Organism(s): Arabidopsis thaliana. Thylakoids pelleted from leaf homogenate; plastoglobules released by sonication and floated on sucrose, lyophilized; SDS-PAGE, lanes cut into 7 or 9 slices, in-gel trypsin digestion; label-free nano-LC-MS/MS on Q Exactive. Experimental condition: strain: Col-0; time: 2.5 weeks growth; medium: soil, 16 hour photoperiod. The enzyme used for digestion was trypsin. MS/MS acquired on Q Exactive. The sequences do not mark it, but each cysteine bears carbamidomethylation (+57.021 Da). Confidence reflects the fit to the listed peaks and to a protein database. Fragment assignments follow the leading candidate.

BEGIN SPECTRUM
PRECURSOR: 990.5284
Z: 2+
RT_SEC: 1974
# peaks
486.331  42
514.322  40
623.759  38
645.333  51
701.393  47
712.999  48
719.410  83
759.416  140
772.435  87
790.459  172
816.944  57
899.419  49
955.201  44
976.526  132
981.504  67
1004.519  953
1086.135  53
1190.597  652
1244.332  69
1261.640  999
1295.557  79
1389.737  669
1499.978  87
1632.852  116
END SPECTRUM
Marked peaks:
645.333  y5+
1004.519  y8+ +PYV
1190.597  y9+ +W
1261.640  y10+ +A
1389.737  y11+ +K
759.416  y12++ +K
1632.852  y13+ +D
719.410  b6+
976.526  b8+ +AW
701.393  b6-H2O+
772.435  b7-H2O+
ID: SFIDKKAWPYVQNDLR (90%)
Mods: none
Calculated mass: 1979.0265 Da
Error: +8.0 ppm
Cleavages seen: 7 of 15
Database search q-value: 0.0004
Precursor neutral mass: 1979.042 Da